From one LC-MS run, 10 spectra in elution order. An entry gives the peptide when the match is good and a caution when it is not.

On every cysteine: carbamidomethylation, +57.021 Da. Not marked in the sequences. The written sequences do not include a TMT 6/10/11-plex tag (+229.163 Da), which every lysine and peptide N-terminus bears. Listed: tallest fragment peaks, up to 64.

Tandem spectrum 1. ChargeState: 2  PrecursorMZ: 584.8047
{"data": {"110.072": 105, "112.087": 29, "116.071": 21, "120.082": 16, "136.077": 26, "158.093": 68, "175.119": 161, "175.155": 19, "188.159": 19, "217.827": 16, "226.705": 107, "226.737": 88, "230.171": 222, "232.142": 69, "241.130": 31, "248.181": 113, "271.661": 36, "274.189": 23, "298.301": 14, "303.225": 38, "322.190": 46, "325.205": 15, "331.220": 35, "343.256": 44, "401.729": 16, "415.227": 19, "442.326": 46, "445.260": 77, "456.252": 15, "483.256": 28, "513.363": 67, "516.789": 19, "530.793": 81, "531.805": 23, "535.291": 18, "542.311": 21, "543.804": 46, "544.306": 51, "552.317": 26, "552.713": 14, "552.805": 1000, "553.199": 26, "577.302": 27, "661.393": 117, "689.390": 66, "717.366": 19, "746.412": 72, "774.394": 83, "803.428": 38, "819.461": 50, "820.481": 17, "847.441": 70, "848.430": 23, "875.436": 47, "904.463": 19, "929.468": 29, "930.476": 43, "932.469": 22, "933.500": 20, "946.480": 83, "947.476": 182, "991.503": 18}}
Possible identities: {"TGGPFGTM(ox)R": "90%"}
Calculated monoisotopic mass: 1167.5909 Da
Neutral mass: 1167.595 Da
Order taken from the database: none
Fragment annotation: immonium R-NH3 (112.087), immonium F (120.082), y1-NH3 (158.093), y1 (175.119), tag ion (230.171), a1 (303.225), b1 (331.220), b3 (445.260), b4 (542.311), precursor-CH4SO^2 (552.805), a5 (661.393), b5 (689.390), y7-CH4SO (717.366), b6 (746.412), y8-CH4SO (774.394), a7 (819.461), b7 (847.441), b7 13C (848.430)

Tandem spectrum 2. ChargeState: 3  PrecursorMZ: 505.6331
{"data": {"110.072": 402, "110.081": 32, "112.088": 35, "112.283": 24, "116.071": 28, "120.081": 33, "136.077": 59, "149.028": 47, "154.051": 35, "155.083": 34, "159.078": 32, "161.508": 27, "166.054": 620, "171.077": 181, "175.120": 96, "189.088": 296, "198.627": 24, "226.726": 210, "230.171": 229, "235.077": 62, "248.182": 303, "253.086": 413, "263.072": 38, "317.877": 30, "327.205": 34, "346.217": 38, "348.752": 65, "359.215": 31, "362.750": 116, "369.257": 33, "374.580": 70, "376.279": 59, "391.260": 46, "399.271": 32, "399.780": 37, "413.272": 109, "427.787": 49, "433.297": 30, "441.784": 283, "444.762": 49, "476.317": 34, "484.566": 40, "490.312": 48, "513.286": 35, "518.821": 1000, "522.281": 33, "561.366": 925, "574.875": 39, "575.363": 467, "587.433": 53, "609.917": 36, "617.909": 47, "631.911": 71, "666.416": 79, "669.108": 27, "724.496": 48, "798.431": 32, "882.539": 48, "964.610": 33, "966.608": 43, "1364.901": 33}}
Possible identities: no peptide assigned
Neutral mass: 1513.877 Da

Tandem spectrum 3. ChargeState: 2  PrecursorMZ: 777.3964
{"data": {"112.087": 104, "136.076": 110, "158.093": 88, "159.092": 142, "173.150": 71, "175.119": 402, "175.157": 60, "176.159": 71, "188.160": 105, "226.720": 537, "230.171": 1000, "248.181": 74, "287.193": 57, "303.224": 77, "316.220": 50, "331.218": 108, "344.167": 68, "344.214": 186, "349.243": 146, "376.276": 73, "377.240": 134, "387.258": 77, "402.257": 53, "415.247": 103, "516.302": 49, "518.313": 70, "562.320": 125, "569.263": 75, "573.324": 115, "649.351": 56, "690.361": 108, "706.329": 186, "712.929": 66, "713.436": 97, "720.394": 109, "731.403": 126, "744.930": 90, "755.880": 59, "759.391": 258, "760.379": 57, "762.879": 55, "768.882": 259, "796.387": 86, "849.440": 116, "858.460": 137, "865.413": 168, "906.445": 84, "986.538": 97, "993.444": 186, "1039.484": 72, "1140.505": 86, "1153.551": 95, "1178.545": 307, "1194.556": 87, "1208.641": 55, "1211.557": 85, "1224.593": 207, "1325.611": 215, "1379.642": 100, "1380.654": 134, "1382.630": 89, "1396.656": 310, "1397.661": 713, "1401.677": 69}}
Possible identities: no confident match
Neutral mass: 1552.778 Da

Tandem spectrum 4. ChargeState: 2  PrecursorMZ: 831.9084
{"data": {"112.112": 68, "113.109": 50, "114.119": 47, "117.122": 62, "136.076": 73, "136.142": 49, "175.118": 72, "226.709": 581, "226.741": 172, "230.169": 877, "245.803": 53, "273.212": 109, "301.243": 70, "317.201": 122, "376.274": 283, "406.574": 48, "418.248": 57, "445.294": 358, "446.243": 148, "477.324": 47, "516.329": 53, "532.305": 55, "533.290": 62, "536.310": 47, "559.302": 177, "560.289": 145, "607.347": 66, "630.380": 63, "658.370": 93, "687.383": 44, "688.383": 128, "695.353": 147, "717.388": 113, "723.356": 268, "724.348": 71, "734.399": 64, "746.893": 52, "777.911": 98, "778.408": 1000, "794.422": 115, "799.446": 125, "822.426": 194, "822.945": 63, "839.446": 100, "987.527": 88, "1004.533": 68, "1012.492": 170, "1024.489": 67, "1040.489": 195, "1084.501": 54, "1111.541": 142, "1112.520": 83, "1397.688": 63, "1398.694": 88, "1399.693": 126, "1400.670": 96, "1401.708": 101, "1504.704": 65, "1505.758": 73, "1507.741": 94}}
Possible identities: no reliable match
Neutral mass: 1661.802 Da

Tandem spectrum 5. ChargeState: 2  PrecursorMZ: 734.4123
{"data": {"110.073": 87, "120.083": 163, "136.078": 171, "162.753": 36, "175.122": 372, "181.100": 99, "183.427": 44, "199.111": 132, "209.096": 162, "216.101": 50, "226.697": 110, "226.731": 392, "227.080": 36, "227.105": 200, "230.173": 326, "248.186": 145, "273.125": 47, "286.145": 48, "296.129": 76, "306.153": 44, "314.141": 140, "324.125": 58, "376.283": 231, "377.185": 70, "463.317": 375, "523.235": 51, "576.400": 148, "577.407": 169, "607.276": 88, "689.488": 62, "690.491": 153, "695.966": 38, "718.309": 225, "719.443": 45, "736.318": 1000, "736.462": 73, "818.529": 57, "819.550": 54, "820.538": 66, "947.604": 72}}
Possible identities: unknown
Neutral mass: 1466.810 Da

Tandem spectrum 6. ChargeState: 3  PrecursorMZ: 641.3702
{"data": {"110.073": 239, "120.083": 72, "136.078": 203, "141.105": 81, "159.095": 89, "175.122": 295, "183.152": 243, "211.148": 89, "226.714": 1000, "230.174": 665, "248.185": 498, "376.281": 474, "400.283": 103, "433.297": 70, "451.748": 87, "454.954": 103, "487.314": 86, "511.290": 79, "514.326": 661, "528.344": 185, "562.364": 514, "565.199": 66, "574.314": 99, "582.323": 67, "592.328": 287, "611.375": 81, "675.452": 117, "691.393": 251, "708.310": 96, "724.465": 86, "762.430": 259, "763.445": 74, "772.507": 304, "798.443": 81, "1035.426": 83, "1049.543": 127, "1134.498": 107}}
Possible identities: {"SSSTVATGETPIWK": "98%"}
Calculated monoisotopic mass: 1921.0562 Da
Neutral mass: 1921.089 Da
Order taken from the database: S1-T4, T7-E9
Fragment annotation: immonium W (159.095), tag ion (230.174), y1 (376.281), y2 (562.364), b4-H2O (574.314), b4 (592.328), y3 (675.452), b5 (691.393), b6 (762.430), b6 13C (763.445), y4 (772.507), b9 (1049.543)

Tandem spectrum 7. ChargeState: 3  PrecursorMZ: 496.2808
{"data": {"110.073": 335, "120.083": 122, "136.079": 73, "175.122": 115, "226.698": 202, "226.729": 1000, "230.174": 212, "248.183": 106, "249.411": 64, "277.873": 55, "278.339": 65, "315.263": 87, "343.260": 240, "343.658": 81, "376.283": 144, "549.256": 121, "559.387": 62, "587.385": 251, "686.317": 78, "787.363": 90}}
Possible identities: {"IPFITHEMNR": "98%"}
Calculated monoisotopic mass: 1485.7965 Da
Neutral mass: 1485.821 Da
Order taken from the database: P2-F3, E7-N9
Fragment annotation: immonium H (110.073), immonium F (120.083), y1 (175.122), tag ion (230.174), a1 (315.263), b1 (343.260), y5^2 (343.658), y4 (549.256), a3 (559.387), b3 (587.385), y5 (686.317), y6 (787.363)

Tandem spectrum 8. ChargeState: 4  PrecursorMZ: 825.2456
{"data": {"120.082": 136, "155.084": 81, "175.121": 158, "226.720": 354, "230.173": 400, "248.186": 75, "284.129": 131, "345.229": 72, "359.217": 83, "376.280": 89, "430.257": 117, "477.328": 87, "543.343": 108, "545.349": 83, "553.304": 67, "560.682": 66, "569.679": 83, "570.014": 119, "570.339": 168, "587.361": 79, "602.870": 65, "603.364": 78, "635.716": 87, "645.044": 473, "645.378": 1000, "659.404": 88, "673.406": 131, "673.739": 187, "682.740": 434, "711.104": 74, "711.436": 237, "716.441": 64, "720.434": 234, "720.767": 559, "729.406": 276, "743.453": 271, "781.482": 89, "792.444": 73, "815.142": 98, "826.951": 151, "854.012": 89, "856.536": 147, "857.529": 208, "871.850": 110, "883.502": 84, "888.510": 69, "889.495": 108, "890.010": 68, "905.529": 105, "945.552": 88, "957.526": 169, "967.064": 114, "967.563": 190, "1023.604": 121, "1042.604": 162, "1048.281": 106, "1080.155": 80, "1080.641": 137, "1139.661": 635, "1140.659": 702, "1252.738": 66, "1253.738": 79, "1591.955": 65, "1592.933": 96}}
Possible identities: unassigned
Neutral mass: 3296.953 Da

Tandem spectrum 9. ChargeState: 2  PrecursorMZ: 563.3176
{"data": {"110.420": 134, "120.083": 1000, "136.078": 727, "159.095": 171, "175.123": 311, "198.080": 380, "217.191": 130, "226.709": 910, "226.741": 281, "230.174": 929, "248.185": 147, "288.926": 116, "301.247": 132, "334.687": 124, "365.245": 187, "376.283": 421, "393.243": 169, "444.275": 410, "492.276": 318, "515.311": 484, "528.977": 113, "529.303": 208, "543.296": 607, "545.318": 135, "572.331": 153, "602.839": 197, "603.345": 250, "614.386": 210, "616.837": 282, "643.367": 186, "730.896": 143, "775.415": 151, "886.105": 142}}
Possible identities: unassigned
Neutral mass: 1124.621 Da

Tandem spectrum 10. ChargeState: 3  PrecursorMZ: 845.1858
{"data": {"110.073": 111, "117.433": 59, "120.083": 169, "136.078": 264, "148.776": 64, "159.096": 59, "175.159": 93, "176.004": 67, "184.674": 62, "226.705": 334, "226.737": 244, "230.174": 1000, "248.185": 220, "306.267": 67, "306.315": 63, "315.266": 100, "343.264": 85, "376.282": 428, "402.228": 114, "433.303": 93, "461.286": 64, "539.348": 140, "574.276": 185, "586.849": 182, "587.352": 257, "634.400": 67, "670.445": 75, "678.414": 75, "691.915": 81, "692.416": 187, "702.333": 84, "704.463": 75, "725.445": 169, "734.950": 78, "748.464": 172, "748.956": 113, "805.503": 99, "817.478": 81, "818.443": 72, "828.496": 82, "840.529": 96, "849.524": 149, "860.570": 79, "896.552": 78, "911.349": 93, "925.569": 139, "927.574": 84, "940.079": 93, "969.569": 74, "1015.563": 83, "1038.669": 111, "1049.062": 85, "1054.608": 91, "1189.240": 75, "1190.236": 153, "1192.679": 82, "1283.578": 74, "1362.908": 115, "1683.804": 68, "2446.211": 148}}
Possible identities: {"GDGDQIKPLILSLSVYK": "98%"}
Calculated monoisotopic mass: 2532.5136 Da
Neutral mass: 2532.536 Da
Order taken from the database: G1-D2, G3-D4, I6-K7, P8-L9, S12-L13, S14-V15
Fragment annotation: immonium Y (136.078), tag ion (230.174), y1 (376.282), b2 (402.228), y2 (539.348), b4 (574.276), b7^2 (586.849), b7^2 13C (587.352), b9^2 (691.915), b5 (702.333), y4 (725.445), b10^2 (748.464), b10^2 13C (748.956), b13-NH3^2 (896.552), y6 (925.569), b14-NH3^2 (940.079), y7 (1038.669)

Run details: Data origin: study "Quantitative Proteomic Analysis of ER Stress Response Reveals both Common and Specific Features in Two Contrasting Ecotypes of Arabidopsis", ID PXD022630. organism=Arabidopsis thaliana. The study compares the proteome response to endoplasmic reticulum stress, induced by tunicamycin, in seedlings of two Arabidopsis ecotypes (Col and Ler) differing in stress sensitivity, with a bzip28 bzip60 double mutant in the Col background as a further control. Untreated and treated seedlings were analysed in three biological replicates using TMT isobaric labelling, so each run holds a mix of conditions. Conditions of this sample: material: whole seedlings. Proteins were cut into peptides with trypsin. MS/MS on Q Exactive, fragmentation by HCD.